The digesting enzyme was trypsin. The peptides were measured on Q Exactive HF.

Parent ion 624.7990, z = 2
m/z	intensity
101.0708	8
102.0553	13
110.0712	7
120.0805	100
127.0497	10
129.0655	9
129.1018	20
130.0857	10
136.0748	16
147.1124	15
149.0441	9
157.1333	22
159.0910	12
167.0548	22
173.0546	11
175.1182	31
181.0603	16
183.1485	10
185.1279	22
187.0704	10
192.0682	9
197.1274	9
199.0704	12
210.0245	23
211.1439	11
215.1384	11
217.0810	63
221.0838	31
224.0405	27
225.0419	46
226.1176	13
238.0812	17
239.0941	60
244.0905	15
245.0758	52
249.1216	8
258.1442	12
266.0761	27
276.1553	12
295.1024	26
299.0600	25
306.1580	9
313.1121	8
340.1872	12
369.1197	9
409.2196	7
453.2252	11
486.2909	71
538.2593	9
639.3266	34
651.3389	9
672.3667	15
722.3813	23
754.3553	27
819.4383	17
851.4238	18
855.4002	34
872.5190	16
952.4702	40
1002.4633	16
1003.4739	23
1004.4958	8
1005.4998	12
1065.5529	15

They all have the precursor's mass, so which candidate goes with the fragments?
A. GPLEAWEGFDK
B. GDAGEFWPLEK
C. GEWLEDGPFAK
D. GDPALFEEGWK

Best fit: B
A count of matched b and y ions gives 1 for A, 8 for B, 2 for C and 2 for D.

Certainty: confident
Peak labels:
immonium E	102.0553
immonium F	120.0805
y1-H2O	129.1018
y1-NH3	130.0857
y1	147.1124
immonium W	159.0910
b2	173.0546
b3	244.0905
y2-H2O	258.1442
y2	276.1553
int. PLE	340.1872
y4	486.2909
y5	672.3667
y6	819.4383
y8	1005.4998
Looks chimeric with: ALITEALEYAR (2+, m/z 625.34): y1 175.1182, b2 185.1279, y3 409.2196, y4 538.2593, y5 651.3389, y6 722.3813, y7 851.4238, y8 952.4702, y9 1065.5529